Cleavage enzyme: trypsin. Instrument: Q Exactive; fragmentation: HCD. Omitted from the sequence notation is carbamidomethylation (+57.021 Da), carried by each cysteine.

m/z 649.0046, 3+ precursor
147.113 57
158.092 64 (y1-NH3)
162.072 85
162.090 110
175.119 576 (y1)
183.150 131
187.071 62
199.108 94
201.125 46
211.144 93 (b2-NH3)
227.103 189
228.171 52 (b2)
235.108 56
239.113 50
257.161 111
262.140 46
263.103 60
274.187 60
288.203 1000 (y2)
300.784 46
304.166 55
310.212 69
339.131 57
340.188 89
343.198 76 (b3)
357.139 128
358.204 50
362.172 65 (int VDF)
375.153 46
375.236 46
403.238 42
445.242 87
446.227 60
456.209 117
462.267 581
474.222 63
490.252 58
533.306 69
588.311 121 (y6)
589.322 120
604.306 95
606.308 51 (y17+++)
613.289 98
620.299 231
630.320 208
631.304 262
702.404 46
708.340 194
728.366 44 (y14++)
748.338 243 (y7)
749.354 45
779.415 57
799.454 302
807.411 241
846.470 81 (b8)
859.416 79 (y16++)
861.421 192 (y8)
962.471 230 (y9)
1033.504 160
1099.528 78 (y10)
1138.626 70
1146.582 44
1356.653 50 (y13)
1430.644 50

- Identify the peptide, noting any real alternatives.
  KVDFVSGLHTLCGAGDIR
Conf.: 99%
Lower-ranked matches: n/a